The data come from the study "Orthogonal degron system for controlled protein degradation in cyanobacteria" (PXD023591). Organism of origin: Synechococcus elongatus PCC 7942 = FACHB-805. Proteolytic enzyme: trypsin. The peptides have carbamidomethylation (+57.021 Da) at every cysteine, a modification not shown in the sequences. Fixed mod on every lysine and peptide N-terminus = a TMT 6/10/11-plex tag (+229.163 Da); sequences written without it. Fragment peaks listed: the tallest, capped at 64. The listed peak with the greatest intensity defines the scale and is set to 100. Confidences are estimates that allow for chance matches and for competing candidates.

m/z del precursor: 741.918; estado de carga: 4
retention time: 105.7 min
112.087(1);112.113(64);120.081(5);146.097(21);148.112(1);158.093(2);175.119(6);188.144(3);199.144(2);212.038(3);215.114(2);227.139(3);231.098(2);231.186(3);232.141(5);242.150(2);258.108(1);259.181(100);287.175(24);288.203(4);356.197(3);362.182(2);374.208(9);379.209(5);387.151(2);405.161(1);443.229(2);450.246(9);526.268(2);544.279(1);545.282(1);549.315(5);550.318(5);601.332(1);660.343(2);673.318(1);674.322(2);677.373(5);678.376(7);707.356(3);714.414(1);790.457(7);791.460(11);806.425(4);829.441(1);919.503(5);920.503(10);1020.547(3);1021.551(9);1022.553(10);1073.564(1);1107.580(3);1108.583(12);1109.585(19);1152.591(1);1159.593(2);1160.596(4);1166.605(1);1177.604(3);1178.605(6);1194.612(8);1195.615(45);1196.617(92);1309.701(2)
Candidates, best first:
  SFENVLVGISSPPGPQALIDIPTDIR - 90%
PTMs: only the fixed ones
Theoretical neutral mass: 2963.6171 Da
Intensity explained: 6%
Protein: DUF1400 domain-containing protein (Synpcc7942_0391, Q31R96)
Protein positions: 278-303
Organism: Synechococcus elongatus
Neutral mass: 2963.643 Da
Order taken from the database: S1-N4, V7-I19, P22-D24
Matched peaks:
175.12 → y1
288.20 → y2
601.33 → y5
714.41 → y6
829.44 → y7
707.36 → b4
806.43 → b5
919.50 → b6
158.09 → y1-NH3
112.09 → imm. R-NH3
120.08 → imm. F